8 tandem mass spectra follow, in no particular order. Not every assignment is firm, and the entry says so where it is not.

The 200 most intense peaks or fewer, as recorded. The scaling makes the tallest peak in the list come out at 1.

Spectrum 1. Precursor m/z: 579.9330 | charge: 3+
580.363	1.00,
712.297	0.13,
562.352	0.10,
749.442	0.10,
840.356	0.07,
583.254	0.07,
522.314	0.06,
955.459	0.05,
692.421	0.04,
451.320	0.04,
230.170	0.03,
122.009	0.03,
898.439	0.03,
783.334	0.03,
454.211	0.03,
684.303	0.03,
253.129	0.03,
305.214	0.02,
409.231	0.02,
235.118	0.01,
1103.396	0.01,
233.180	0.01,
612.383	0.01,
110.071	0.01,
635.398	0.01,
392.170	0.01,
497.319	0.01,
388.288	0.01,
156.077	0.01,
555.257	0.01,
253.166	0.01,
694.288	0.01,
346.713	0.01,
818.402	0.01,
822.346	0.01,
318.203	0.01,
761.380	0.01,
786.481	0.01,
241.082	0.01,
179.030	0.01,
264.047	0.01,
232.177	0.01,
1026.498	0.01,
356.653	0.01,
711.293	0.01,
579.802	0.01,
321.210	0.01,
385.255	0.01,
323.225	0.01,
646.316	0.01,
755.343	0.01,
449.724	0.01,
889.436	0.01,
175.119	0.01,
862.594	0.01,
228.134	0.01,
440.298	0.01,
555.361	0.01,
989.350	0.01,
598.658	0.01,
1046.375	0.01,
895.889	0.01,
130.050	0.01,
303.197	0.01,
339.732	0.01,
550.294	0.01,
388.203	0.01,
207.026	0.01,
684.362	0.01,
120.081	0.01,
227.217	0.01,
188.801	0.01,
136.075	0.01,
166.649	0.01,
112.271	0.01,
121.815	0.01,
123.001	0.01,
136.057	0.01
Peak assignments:
  156.077 y1 +H
  253.129 y2 +P
  409.231 y3 +R
  522.314 y4 +L
  635.398 y5 +L
  318.203 y5++
  692.421 y6 +G
  346.713 y6++
  749.442 y7 +G
  898.439 y8 +C[+45.9877]
  449.724 y8++
  955.459 y9 +G
  1026.498 y10 +A
  454.211 b1 +[+304.2071]-C[+45.9877]
  583.254 b2 +E
  712.297 b3 +E
  783.334 b4 +A
  840.356 b5 +G
  989.350 b6 +C[+45.9877]
  1046.375 b7 +G
  1103.396 b8 +G
  235.118 y2-H2O
  694.288 b3-H2O
  822.346 b5-H2O
  555.257 a2
  684.303 a3
  755.343 a4
  179.030 internal GC[+45.9877]-CO
  207.026 internal GC[+45.9877]
  228.134 internal GGL
  264.047 internal GC[+45.9877]G
  440.298 internal GLLR
  110.071 immonium H
  305.214 whole tag
Interpretation: [+304.2071]-C[+45.9877]EEAGC[+45.9877]GGLLRPH
Confidence: probable

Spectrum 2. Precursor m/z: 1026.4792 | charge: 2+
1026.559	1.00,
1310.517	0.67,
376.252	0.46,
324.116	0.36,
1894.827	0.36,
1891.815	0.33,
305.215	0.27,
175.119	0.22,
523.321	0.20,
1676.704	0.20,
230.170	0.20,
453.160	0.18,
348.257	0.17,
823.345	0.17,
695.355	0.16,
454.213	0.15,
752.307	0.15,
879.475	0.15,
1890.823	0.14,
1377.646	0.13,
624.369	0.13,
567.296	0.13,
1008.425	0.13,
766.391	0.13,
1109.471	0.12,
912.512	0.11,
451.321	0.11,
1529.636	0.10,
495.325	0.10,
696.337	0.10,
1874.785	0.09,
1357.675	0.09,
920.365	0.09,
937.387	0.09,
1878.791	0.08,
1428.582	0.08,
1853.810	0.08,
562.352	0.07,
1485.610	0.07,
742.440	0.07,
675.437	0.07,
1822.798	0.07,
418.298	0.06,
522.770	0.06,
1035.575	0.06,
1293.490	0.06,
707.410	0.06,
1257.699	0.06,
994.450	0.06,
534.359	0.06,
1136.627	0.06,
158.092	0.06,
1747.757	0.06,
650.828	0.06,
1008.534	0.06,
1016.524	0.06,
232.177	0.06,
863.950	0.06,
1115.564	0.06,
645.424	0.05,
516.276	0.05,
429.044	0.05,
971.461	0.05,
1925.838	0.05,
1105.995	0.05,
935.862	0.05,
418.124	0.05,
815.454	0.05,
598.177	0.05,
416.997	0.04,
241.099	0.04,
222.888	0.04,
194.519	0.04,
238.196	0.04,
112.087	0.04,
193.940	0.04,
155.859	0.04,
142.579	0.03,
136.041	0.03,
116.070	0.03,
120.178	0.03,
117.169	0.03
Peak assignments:
  175.119 y1 +R
  324.116 y2 +C[+45.9877]
  453.160 y3 +E
  752.307 y6 +GIE
  823.345 y7 +A
  937.387 y8 +N
  1008.425 y9 +A
  1109.471 y10 +T
  1428.582 y12 +TW[+31.9898]
  1529.636 y13 +T
  1676.704 y14 +F
  376.252 b1 +[+304.2071]-A
  523.321 b2 +F
  624.369 b3 +T
  1115.564 b7
  1357.675 b10 +NAG
  158.092 y1-NH3
  920.365 y8-NH3
  1310.517 y11-NH3
  707.410 b4-H2O
  348.257 a1
  495.325 a2
  112.087 immonium R-NH3
  305.215 whole tag
Interpretation: [+304.2071]-AFTTW[+31.9898]TANAGIEEC[+45.9877]R
Confidence: possible

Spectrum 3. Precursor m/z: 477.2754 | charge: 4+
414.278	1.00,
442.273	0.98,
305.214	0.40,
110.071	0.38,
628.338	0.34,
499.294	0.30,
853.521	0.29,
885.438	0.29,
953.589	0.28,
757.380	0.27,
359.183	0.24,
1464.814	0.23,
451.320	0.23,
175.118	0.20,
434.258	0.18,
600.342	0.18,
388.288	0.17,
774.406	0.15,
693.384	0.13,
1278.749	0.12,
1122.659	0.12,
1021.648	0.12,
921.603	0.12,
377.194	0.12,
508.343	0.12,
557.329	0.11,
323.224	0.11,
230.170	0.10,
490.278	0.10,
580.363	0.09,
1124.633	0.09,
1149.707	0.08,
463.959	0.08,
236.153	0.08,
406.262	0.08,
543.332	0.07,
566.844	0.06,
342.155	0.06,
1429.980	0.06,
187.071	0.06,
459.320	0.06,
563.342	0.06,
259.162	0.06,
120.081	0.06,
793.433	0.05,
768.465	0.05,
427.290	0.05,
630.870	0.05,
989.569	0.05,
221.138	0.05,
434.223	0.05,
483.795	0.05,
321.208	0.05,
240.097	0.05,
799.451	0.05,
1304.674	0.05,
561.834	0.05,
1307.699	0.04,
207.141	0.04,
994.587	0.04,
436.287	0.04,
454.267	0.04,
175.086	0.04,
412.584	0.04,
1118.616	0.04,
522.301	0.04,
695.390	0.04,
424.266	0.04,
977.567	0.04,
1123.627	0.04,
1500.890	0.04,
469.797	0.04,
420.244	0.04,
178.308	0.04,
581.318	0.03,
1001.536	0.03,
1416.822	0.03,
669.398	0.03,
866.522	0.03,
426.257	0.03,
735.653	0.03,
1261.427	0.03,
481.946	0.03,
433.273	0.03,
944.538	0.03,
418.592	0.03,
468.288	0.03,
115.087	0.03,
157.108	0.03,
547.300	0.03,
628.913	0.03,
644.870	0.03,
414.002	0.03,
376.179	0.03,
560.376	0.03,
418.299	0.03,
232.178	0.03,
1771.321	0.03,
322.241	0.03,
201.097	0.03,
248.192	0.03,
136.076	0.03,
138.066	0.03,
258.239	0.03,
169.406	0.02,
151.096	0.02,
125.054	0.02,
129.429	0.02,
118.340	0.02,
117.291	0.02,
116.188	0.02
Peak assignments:
  175.118 y1 +R
  377.194 y2 +W[+15.9949]
  490.278 y3 +I
  1021.648 y5 +VK[+304.2071]
  1149.707 y6 +Q
  1278.749 y7 +E
  1464.814 y9 +GE
  442.273 b1 +[+304.2071]-H
  499.294 b2 +G
  628.338 b3 +E
  757.380 b4 +E
  885.438 b5 +Q
  157.108 y1-H2O
  359.183 y2-H2O
  566.844 y6-NH3++
  630.870 y7-H2O++
  695.390 y8-H2O++
  434.223 b5-H2O++
  414.278 a1
  600.342 a3
  187.071 internal GE
  110.071 immonium H
  305.214 whole tag
Interpretation: [+304.2071]-HGEEQVK[+304.2071]IW[+15.9949]R
Confidence: probable
Share of listed intensity explained: 52%; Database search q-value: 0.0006; Order not fixed by the main ion series: V6-K7

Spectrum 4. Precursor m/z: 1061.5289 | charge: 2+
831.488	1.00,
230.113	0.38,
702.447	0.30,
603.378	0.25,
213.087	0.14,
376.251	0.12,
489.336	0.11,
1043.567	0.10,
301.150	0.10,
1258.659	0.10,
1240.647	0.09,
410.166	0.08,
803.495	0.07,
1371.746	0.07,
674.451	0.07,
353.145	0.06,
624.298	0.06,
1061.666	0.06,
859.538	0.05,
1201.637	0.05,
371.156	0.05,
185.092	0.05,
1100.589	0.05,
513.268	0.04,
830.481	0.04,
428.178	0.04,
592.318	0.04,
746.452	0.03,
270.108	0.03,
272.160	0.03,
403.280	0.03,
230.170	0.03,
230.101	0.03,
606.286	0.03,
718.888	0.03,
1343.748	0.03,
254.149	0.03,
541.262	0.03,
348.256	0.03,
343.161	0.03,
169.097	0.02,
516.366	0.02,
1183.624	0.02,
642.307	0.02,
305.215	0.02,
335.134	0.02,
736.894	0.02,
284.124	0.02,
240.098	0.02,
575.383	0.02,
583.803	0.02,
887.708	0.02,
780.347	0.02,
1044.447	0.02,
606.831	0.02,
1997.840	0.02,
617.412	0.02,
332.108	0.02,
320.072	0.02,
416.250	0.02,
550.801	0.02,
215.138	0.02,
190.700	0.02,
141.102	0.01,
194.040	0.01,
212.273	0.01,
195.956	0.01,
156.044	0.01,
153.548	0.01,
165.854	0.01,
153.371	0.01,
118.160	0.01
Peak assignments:
  230.113 y2 +PN
  301.150 y3 +A
  376.251 b1 +[+304.2071]-A
  489.336 b2 +L
  603.378 b3 +N
  702.447 b4 +V
  831.488 b5 +E
  1043.567 b7 +PD
  1100.589 b8 +G
  1201.637 b9 +T
  1258.659 b10 +G
  1371.746 b11 +L
  213.087 y2-NH3
  284.124 y3-NH3
  1183.624 b9-H2O
  1240.647 b10-H2O
  348.256 a1
  575.383 a3
  674.451 a4
  803.495 a5
  1343.748 a11
  141.102 internal AP-CO
  169.097 internal AP
  215.138 internal LT
  254.149 internal TGL-H2O
  270.108 internal PDG
  272.160 internal TGL
  343.161 internal NVE
  371.156 internal PDGT
  428.178 internal PDGTG
  541.262 internal PDGTGL
  305.215 whole tag
Interpretation: [+304.2071]-ALNVEPDGTGLTC[+45.9877]SLAPN
Confidence: probable

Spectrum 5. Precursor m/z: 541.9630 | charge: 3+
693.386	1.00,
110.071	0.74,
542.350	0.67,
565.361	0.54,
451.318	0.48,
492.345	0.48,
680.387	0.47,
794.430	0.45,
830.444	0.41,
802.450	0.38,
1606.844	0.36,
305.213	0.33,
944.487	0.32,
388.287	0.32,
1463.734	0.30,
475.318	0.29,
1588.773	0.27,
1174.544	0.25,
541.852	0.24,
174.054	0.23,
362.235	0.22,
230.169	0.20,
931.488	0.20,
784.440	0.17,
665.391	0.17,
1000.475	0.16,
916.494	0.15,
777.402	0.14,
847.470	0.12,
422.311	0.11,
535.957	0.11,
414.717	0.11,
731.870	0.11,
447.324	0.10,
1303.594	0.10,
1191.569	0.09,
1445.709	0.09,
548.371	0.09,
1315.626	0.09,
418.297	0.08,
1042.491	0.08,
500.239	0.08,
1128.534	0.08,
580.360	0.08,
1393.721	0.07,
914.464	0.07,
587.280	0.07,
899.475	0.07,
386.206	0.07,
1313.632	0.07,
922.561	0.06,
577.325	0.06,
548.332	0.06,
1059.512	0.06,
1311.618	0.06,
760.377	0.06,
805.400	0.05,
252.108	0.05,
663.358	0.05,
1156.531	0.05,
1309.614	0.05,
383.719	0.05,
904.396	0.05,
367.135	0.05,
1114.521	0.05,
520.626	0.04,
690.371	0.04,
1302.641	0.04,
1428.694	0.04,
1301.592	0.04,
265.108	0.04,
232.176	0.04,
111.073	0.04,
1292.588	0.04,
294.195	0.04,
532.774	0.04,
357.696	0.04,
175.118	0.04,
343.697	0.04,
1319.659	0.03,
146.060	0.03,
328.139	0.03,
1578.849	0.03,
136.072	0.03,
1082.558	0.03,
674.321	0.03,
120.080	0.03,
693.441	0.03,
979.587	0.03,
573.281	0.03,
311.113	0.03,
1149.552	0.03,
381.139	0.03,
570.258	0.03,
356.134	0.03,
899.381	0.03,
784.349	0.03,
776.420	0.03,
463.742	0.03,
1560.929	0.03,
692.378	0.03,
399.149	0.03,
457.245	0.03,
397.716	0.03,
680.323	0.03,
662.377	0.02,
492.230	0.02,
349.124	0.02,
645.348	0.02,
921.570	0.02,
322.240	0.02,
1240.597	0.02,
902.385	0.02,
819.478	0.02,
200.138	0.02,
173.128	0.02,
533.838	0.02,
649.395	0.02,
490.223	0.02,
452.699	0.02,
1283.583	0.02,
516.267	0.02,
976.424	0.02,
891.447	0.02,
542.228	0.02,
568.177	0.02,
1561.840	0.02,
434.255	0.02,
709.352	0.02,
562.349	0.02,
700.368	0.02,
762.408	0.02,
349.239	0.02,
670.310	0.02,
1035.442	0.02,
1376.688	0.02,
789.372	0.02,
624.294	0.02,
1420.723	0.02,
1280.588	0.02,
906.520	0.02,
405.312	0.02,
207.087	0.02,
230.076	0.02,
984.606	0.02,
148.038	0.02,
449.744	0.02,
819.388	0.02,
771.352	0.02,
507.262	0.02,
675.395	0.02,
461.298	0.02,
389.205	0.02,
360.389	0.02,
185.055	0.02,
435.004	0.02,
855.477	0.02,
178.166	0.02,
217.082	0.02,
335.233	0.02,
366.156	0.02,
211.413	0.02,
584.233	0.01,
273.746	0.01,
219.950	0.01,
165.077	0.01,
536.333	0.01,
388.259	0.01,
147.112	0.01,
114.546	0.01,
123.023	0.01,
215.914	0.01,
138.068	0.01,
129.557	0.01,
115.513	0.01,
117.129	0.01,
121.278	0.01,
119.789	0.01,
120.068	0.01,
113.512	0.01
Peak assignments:
  451.318 y1 +K[+304.2071]
  565.361 y2 +N
  680.387 y3 +D
  794.430 y4 +N
  397.716 y4++
  931.488 y5 +H
  1149.552 y6 +W[+31.9898]
  362.235 b1 +[+304.2071]-G
  475.318 b2 +I
  693.386 b3 +W[+31.9898]
  830.444 b4 +H
  944.487 b5 +N
  1059.512 b6 +D
  587.280 b7++ +N
  548.332 y2-NH3
  662.377 y3-H2O
  663.358 y3-NH3
  776.420 y4-H2O
  777.402 y4-NH3
  389.205 y4-NH3++
  914.464 y5-NH3
  457.245 y5-H2O++
  463.742 b5-H2O++
  1042.491 b6-NH3
  1156.531 b7-NH3
  447.324 a2
  665.391 a3
  802.450 a4
  916.494 a5
  535.957 prec-H2O+++
  230.076 internal ND
  252.108 internal HN
  328.139 internal W[+31.9898]H-CO
  356.134 internal W[+31.9898]H
  367.135 internal HND
  110.071 immonium H
  305.213 whole tag
  111.073 immonium H M+1
Interpretation: [+304.2071]-GIW[+31.9898]HNDNK[+304.2071]
Confidence: probable
Share of listed intensity explained: 48%; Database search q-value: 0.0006; Order not fixed by the main ion series: none

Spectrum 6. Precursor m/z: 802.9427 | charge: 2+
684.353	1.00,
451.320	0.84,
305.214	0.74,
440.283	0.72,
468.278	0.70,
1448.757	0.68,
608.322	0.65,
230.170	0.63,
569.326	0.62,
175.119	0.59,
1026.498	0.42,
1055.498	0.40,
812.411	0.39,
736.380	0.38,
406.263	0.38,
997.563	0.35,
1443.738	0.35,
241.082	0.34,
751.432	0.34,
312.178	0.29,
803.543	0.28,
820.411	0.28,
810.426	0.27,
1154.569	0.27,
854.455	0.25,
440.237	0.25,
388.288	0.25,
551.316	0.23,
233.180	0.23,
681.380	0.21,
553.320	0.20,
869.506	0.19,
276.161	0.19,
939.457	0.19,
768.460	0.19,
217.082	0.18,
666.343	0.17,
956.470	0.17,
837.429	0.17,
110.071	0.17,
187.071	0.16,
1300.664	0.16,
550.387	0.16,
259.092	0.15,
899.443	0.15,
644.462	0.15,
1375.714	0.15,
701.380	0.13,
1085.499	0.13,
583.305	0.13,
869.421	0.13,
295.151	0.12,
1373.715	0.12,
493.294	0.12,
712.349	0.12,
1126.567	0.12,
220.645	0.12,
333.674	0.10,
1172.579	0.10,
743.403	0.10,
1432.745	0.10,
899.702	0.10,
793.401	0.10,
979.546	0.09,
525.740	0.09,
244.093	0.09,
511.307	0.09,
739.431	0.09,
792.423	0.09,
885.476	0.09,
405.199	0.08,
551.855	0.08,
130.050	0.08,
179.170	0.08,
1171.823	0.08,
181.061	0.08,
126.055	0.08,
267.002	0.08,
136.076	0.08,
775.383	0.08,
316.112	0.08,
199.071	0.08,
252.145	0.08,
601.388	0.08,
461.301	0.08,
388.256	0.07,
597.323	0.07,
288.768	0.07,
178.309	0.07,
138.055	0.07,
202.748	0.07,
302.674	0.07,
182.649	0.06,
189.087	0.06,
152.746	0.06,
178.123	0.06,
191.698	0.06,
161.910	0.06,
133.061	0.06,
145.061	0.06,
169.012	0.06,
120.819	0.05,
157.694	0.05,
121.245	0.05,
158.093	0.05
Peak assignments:
  451.320 y1 +K[+304.2071]
  550.387 y2 +V
  768.460 y3 +W[+31.9898]
  869.506 y4 +T
  997.563 y5 +Q
  406.263 b1 +[+304.2071]-T
  493.294 b2 +S
  608.322 b3 +D
  736.380 b4 +Q
  837.429 b5 +T
  1055.498 b6 +W[+31.9898]
  1154.569 b7 +V
  751.432 y3-NH3
  979.546 y5-H2O
  1126.567 a7
  305.214 whole tag
Interpretation: [+304.2071]-TSDQTW[+31.9898]VK[+304.2071]
Confidence: probable
Share of listed intensity explained: 25%; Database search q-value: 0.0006; Order not fixed by the main ion series: none

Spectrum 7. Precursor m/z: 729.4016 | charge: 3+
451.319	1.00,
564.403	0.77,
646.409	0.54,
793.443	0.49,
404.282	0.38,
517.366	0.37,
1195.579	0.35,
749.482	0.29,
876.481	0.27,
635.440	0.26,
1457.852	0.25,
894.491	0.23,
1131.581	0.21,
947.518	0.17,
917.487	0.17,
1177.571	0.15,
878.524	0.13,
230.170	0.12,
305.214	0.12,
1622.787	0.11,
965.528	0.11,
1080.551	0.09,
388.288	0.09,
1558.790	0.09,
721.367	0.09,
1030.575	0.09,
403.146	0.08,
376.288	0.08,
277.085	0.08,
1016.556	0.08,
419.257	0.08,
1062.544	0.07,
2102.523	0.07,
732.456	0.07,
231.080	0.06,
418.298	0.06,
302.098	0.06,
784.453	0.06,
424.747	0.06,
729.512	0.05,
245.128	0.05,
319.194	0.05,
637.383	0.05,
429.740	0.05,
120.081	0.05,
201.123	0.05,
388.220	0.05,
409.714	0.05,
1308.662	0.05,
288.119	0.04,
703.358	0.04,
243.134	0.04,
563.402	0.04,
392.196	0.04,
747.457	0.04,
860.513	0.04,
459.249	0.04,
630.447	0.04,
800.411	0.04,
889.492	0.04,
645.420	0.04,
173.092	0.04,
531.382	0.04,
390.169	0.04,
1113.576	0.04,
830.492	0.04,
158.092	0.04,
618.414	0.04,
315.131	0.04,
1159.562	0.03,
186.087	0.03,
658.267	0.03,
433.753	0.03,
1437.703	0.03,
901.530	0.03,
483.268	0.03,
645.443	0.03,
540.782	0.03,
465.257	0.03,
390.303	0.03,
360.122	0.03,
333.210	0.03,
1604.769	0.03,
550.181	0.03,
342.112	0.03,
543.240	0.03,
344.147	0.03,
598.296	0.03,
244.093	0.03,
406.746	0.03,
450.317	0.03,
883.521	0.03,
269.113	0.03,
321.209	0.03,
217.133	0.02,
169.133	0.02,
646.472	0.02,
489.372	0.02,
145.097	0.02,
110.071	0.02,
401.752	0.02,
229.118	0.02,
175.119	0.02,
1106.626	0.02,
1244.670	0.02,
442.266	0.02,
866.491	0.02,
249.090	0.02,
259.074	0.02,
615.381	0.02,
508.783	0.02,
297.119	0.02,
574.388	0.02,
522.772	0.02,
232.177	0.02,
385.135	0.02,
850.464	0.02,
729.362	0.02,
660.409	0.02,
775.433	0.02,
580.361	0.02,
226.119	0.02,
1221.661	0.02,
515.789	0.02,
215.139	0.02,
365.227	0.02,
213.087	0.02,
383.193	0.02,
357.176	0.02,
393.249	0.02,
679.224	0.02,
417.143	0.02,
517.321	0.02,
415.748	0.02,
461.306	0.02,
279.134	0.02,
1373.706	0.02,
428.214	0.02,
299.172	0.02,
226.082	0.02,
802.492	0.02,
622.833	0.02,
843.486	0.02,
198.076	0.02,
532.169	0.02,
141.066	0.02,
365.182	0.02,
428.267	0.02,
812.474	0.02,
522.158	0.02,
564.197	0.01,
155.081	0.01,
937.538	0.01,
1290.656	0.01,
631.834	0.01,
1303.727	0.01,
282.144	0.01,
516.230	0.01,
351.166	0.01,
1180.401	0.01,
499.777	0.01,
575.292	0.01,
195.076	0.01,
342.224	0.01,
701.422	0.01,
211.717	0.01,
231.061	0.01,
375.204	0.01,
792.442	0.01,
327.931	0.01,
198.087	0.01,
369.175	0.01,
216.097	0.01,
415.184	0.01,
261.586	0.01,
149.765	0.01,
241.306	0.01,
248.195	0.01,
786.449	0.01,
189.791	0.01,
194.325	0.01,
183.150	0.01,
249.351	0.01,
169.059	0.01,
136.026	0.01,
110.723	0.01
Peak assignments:
  451.319 y1 +K[+304.2071]
  564.403 y2 +L
  635.440 y3 +A
  749.482 y4 +N
  878.524 y5 +E
  1106.626 y7 +DL
  1221.661 y8 +D
  404.282 b1 +[+304.2071]-V
  517.366 b2 +L
  646.409 b3 +E
  793.443 b4 +M[+15.9949]
  894.491 b5 +T
  965.528 b6 +A
  1080.551 b7 +D
  1195.579 b8 +D
  1308.662 b9 +L
  1437.703 b10 +E
  1622.787 b12 +NA
  732.456 y4-NH3
  860.513 y5-H2O
  775.433 b4-H2O
  830.492 b5-CH4SO
  876.481 b5-H2O
  901.530 b6-CH4SO
  947.518 b6-H2O
  1016.556 b7-CH4SO
  1062.544 b7-H2O
  1131.581 b8-CH4SO
  1177.571 b8-H2O
  1244.670 b9-CH4SO
  1290.656 b9-H2O
  1373.706 b10-CH4SO
  1558.790 b12-CH4SO
  1604.769 b12-H2O
  376.288 a1
  489.372 a2
  618.414 a3
  866.491 a5
  937.538 a6
  145.097 internal TA-CO
  155.081 internal TA-H2O
  158.092 internal NA-CO
  173.092 internal TA
  186.087 internal NA
  201.123 internal DL-CO
  215.139 internal LE-CO
  216.097 internal EN-CO
  226.082 internal EN-H2O
  229.118 internal DL
  231.061 internal DD
  231.080 internal M[+15.9949]T-H2O
  243.134 internal LE
  244.093 internal EN
  249.090 internal M[+15.9949]T
  259.074 internal EM[+15.9949]-H2O
  277.085 internal EM[+15.9949]
  288.119 internal TAD
  297.119 internal ENA-H2O
  299.172 internal NAL
  302.098 internal ADD
  315.131 internal ENA
  344.147 internal DDL
  357.176 internal LEN
  390.169 internal LEM[+15.9949]
  403.146 internal TADD
  415.184 internal ADDL
  428.214 internal LENA
  305.214 whole tag
Interpretation: [+304.2071]-VLEM[+15.9949]TADDLENALK[+304.2071]
Confidence: confident
Share of listed intensity explained: 68%; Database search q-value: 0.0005; Order not fixed by the main ion series: none

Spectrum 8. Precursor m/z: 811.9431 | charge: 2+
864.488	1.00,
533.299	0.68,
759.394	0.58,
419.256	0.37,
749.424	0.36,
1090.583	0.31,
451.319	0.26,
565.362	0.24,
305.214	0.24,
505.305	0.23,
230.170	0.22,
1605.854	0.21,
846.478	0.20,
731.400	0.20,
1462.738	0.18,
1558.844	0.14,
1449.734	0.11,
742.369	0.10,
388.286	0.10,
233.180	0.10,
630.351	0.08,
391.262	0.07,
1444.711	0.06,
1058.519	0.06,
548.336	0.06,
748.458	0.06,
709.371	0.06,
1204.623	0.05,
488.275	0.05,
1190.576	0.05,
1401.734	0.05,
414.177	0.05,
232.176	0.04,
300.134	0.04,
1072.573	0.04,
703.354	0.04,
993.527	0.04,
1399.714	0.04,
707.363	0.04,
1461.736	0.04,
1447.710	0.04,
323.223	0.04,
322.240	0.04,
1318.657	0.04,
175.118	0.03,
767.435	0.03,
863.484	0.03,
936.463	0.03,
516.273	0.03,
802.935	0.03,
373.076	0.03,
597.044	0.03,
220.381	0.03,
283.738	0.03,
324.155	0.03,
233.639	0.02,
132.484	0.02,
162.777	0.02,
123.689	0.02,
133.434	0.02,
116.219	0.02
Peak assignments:
  451.319 y1 +K[+304.2071]
  565.362 y2 +N
  767.435 y3 +W[+15.9949]
  864.488 y4 +P
  993.527 y5 +E
  1090.583 y6 +P
  1204.623 y7 +N
  419.256 b1 +[+304.2071]-N
  533.299 b2 +N
  630.351 b3 +P
  759.394 b4 +E
  1058.519 b6 +PW[+15.9949]
  548.336 y2-NH3
  749.424 y3-H2O
  846.478 y4-H2O
  1072.573 y6-H2O
  516.273 b2-NH3
  742.369 b4-NH3
  391.262 a1
  505.305 a2
  731.400 a4
  802.935 prec-H2O++
  300.134 internal PW[+15.9949]
  324.155 internal PEP
  414.177 internal PW[+15.9949]N
  305.214 whole tag
Interpretation: [+304.2071]-NNPEPW[+15.9949]NK[+304.2071]
Confidence: likely

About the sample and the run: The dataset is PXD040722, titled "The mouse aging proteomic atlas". The sample was sourced from Mus musculus. Protein cleavage by trypsin. Measurements were performed with Orbitrap Fusion Lumos as the instrument.